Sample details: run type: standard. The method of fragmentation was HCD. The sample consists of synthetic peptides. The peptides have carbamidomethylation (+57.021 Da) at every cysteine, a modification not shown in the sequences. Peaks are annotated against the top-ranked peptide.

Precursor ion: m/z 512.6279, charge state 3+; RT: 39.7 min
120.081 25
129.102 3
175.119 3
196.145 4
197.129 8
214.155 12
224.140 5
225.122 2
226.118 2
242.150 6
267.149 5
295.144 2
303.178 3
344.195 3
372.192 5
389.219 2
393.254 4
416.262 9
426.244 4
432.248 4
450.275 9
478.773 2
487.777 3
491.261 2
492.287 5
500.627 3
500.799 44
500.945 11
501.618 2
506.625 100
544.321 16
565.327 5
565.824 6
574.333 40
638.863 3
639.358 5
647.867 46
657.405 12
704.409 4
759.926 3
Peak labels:
120.081  imm. F
175.119  y1
214.155  a2
224.140  b2-H2O
225.122  b2-NH3
242.150  b2
267.149  int. FF-CO
295.144  int. FF
303.178  y2
344.195  int. TNK
372.192  b3-NH3
389.219  b3
393.254  y6^2+
416.262  y3
432.248  y10^3+
450.275  y7^2+
487.777  b8-H2O^2+
491.261  int. FTNK
492.287  y8-NH3^2+
500.799  y8^2+
506.625  parent-H2O^3+
544.321  y4
565.327  y9-H2O^2+
565.824  y9-NH3^2+
574.333  y9^2+
638.863  y10-H2O^2+
639.358  y10-NH3^2+
647.867  y10^2+
657.405  y5
704.409  y11^2+
Top hit: QLFFTNKLQLQR (0.99)
Modified residues: none; Chemical formula: C71H114N20O18; Error: -0.1 ppm; Matched intensity: 90%; Bond coverage: 11 of 11; Order not shown by the fragments: none